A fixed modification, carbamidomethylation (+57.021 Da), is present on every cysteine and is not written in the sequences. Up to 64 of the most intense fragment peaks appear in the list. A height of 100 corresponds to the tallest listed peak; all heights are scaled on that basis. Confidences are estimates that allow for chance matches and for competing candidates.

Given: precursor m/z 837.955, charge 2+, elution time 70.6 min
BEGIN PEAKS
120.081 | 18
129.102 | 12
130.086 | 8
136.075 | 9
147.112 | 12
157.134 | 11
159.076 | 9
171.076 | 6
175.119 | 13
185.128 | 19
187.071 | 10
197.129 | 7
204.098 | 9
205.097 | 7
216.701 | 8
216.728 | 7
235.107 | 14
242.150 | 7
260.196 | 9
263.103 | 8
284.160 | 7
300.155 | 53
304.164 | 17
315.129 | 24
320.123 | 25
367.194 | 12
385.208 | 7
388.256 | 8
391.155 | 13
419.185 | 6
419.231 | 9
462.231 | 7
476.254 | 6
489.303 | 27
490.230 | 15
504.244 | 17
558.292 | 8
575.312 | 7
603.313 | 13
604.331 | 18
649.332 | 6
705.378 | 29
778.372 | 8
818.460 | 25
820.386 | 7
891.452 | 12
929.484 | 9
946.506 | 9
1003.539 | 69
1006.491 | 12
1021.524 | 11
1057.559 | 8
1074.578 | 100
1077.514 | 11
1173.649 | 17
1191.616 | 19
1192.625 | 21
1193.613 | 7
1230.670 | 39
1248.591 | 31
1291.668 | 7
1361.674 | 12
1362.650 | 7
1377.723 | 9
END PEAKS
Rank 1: (+42.01)-GALTVGITNTVGSSISR, 40%
Measured neutral mass: 1673.895 Da
Explained peaks: 171.076 = b2; 175.119 = y1; 284.160 = b3; 367.194 = b4-H2O; 385.208 = b4; 705.378 = y7; 1021.524 = y10; 1191.616 = y12; 1192.625 = y12 iso1

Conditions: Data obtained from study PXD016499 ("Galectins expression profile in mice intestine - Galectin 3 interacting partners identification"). Origin (species): Mus musculus. Protease: trypsin. How were the ions fragmented? By HCD.